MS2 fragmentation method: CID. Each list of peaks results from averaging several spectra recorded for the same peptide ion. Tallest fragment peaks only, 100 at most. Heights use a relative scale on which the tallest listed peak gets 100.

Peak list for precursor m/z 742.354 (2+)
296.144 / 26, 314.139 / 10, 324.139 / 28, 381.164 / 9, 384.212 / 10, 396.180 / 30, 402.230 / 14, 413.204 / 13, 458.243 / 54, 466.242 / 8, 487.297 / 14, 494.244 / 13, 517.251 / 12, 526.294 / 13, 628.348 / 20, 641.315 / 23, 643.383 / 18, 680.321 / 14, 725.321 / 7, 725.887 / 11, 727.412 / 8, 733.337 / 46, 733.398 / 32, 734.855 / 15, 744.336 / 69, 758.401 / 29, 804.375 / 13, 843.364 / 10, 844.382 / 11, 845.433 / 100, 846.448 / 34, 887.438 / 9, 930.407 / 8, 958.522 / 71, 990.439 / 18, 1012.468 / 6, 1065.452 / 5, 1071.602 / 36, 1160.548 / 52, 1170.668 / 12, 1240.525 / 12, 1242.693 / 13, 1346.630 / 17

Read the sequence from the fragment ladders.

Given a precursor m/z of 742.354 and a charge of 2+, the neutral mass equals 1482.693 Da.

y ladder, read from the C-terminal end, beginning with water plus a proton (19.018):
y 402.230: +383.212 = a gap (residues unknown)
y 517.251: +115.021 = D
y 680.321: +163.070 = Y
y 990.439: +310.118 = a mass that would fit F + Y, or M(+15.99) + Y
y 1160.548: +170.109 = a mass that would fit A + V, or G + L/I
y 1346.630: +186.082 = W
Intact peptide (MH+) less the final y ion: 137.07 = H

b series read N-terminus first; origin at a proton (1.007):
b2 324.139: +323.132 = a mass that would fit H + W
b3 381.164: +57.025 = G
b4 494.244: +113.080 = L/I
b5 641.315: +147.071 = F
b6 804.375: +163.060 = Y
b 1240.525: +436.150 = a gap (residues unknown)
End of the b ladder to MH+ - H2O: 225.17 = a mass that would fit K + P

From b 1240.525, y 402.230 and the neutral mass: 158.05 = a gap (residues unknown)

Reading, N- to C-terminus: HWGLFYYD[158.05 Da][225.17 Da] (unresolved stretches are given as masses). L stands for leucine or isoleucine, which have the same mass.

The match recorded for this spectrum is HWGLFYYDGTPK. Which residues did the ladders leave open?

Gap 158.05 -> GT (158.069)
Gap 225.17 -> PK (225.148)
The peptide's calculated mass is 1482.693 Da.

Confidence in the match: 99%
Explained peaks: {"a2": 296.144, "b2": 324.139, "b3": 381.164, "y4-H2O": 384.212, "y4": 402.230, "b4": 494.244, "y5": 517.251, "b5": 641.315, "y6": 680.321, "precursor-H2O 2+": 733.337, "b6": 804.375, "y7": 843.364, "y8": 990.439, "y10": 1160.548, "b10": 1240.525, "y11": 1346.630}